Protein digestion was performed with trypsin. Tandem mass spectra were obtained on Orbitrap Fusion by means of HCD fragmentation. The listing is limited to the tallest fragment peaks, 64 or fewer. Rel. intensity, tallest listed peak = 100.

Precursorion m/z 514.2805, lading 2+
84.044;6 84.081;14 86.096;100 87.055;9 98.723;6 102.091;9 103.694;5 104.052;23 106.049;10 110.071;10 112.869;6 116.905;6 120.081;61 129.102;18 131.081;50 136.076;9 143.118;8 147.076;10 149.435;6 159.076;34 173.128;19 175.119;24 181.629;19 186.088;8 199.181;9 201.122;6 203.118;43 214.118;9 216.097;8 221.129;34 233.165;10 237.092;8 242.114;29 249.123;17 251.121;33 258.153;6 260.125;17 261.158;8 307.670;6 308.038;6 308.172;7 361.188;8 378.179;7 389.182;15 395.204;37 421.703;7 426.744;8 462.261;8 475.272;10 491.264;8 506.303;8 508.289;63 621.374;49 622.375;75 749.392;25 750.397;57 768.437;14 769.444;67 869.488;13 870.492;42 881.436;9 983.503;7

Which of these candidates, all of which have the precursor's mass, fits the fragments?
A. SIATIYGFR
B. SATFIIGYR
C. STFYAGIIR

Answer: B
Matched b and y ions by option: 2 for A, 8 for B and 1 for C.

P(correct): 0.99
Explained peaks:
175.119,y1
395.204,y3
508.289,y4
621.374,y5
768.437,y6
869.488,y7
159.076,b2
260.125,b3
378.179,y3-NH3
491.264,y4-NH3
242.114,b3-H2O
389.182,b4-H2O
131.081,a2
221.129,int. TF-CO
233.165,int. FI-CO
249.123,int. TF
261.158,int. FI
86.096,immonium L/I
120.081,immonium F
136.076,immonium Y